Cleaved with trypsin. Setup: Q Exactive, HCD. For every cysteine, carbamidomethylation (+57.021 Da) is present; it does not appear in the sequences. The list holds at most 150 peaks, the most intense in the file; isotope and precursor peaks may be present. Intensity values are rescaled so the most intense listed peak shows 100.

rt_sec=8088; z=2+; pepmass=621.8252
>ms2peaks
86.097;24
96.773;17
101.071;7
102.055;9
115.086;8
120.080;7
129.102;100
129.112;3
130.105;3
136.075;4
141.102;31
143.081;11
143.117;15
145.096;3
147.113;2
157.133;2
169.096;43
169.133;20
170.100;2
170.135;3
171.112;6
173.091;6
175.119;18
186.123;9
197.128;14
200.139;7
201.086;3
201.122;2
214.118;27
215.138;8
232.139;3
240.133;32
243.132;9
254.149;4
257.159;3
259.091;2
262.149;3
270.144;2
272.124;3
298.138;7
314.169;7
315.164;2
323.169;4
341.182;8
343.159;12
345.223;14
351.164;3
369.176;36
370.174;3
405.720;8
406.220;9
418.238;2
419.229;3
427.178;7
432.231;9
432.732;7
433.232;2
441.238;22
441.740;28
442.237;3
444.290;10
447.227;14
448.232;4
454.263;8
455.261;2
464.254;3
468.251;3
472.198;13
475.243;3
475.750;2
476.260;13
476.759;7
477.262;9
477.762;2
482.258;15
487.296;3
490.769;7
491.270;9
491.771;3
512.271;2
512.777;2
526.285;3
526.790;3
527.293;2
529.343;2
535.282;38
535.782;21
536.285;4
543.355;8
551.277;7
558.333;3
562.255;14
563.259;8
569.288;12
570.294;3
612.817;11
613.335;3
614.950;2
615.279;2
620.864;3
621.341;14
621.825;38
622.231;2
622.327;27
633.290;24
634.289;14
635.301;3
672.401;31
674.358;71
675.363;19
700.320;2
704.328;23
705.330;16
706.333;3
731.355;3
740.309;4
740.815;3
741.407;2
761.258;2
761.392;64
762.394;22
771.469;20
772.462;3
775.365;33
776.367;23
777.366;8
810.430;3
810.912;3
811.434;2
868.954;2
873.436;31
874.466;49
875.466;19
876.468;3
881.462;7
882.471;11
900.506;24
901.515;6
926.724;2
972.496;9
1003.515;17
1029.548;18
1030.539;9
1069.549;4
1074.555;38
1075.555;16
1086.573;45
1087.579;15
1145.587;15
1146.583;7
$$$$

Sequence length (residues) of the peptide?
12 residues in total.

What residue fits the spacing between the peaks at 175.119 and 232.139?
Subtraction gives 57.020, which matches the residue mass of glycine (G) (57.021).

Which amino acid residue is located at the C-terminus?
Arginine, symbol R.

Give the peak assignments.
y1 +R (175.119), y2 +G (232.139), y4 +PF (476.260), y6 +PT (674.358), y7 +S (761.392), y8 +L (874.466), y9 +E (1003.515), y10 +A (1074.555), y11 +A (1145.587), b2 +PA (169.096), b3 +A (240.133), b4 +E (369.176), b5 +L (482.258), b6 +S (569.288), b4-H2O (351.164), b5-H2O (464.254), b6-H2O (551.277), a2 (141.102), a4 (341.182), a5 (454.263), precursor-H2O++ (612.817), precursor++ (621.825), internal AAE (272.124), internal AEL (314.169), immonium L/I (86.097), immonium E (102.055), immonium F (120.080), immonium R (129.112), b2 M+1 (170.100), y4 M+1 (477.262), b6 M+1 (570.294), precursor++ M+1 (622.327), y6 M+1 (675.363), y7 M+1 (762.394), y8 M+1 (875.466), y8 M+2 (876.468), y10 M+1 (1075.555), y11 M+1 (1146.583)

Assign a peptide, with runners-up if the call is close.
PAAELSPTPFGR [0.99]

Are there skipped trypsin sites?
Zero missed sites.

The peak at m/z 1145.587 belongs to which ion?
The ion at m/z 1145.587 is y11, corresponding to the last 11 residues (AAELSPTPFGR), charge 1+.